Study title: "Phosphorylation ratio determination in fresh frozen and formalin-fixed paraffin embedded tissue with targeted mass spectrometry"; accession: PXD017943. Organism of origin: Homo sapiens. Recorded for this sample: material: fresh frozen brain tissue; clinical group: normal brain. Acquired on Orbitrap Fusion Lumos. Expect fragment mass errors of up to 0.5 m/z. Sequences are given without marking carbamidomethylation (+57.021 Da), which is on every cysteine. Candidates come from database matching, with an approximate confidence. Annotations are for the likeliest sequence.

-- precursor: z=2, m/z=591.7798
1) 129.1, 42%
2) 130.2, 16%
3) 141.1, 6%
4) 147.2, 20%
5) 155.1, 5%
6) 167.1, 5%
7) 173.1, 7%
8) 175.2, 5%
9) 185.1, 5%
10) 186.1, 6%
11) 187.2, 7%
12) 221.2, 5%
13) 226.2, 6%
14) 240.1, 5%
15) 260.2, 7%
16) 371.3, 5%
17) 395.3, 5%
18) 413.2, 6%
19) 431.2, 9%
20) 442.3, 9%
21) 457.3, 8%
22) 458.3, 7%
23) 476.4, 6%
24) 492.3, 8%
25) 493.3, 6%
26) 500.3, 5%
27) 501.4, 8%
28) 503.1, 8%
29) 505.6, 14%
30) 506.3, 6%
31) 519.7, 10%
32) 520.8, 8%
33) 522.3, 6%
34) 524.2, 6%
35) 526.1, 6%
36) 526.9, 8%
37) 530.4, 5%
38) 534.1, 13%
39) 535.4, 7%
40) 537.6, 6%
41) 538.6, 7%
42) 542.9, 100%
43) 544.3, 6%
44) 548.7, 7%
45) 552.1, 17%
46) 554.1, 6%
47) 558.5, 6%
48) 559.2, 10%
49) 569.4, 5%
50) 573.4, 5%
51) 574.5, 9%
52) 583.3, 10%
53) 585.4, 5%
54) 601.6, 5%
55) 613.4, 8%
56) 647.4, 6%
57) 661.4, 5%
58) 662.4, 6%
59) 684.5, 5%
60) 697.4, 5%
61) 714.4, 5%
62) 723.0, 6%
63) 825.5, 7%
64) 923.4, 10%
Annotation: no ion series assigned
Call: not identified
Measured neutral mass: 1181.545 Da